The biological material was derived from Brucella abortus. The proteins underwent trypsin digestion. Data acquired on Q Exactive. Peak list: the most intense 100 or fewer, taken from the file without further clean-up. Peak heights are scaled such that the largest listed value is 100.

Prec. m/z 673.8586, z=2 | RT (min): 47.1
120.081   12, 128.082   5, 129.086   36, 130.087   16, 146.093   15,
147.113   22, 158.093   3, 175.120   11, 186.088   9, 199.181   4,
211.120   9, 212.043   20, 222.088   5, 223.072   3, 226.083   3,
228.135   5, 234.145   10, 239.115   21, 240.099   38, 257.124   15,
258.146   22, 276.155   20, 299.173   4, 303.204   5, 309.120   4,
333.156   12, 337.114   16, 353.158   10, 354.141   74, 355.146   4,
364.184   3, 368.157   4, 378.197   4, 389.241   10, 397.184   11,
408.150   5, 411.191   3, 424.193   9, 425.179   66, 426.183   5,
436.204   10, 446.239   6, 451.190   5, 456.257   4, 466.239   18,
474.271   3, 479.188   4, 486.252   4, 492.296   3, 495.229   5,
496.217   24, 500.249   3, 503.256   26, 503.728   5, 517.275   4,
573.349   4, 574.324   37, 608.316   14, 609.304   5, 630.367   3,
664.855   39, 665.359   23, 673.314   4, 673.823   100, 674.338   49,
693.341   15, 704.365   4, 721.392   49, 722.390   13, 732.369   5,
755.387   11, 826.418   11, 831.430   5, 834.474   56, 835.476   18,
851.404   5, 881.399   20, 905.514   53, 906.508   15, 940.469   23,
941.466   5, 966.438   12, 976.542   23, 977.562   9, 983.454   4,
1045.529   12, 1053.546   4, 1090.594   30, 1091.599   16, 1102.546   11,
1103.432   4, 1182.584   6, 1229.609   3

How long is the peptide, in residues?
12 residues long.

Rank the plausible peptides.
QQNAALFANIEK, probability 0.99

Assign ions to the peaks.
147.113 y1, 276.155 y2, 389.241 y3, 574.324 y5, 721.392 y6, 834.474 y7, 905.514 y8, 976.542 y9, 1090.594 y10, 257.124 b2, 130.087 y1-NH3, 258.146 y2-H2O, 486.252 y4-NH3, 704.365 y6-NH3, 239.115 b2-H2O, 240.099 b2-NH3, 353.158 b3-H2O, 354.141 b3-NH3, 424.193 b4-H2O, 425.179 b4-NH3, 495.229 b5-H2O, 496.217 b5-NH3, 608.316 b6-H2O, 609.304 b6-NH3, 755.387 b7-H2O, 826.418 b8-H2O, 940.469 b9-H2O, 1053.546 b10-H2O, 1182.584 b11-H2O, 664.855 precursor-H2O^2, 158.093 int(NA-CO), 186.088 int(NA), 228.135 int(NI), 299.173 int(ANI), 333.156 int(FAN), 446.239 int(LFAN), 120.081 Imm-F, 355.146 b3-NH3 iso1, 426.183 b4-NH3 iso1, 665.359 precursor-H2O^2 iso1, 722.390 y6 iso1, 835.476 y7 iso1, 941.466 b9-H2O iso1, 1091.599 y10 iso1
Another precursor seems to contribute: QIHLVFNTTDSASAVSDSK [z=3] - 234.145 y2, 436.204 y4, 492.296 b4, 693.341 y7, 966.438 y10